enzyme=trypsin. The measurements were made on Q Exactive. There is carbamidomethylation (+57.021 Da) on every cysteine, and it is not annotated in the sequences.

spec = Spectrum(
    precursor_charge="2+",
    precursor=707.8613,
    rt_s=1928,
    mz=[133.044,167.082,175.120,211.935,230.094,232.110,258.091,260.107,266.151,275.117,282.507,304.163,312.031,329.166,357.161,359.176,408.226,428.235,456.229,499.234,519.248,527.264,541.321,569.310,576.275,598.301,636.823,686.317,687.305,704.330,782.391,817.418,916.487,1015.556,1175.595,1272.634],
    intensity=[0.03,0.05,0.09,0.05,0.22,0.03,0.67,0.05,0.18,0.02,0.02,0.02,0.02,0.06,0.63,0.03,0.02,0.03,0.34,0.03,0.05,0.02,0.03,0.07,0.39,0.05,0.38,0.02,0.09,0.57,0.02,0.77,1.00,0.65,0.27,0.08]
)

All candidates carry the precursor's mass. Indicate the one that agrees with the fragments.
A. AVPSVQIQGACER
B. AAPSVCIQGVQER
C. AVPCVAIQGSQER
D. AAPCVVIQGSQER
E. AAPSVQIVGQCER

D, i.e. AAPCVVIQGSQER. The b and y ion matches total 2 for A, 5 for B, 8 for C, 13 for D and 5 for E.

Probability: 0.99
Fragment annotation: imm C(cam) (133.044), y1 (175.120), PC-CO internal (230.094), CV-CO internal (232.110), PC internal (258.091), CV internal (260.107), y2 (304.163), PCV internal (357.161), CVV internal (359.176), PCVV internal (456.229), b5 (499.234), y4 (519.248), PCVVI internal (569.310), y5 (576.275), b6 (598.301), y11^2 (636.823), y6-H2O (686.317), y6-NH3 (687.305), y6 (704.330), y7 (817.418), y8 (916.487), y9 (1015.556), y10 (1175.595), y11 (1272.634)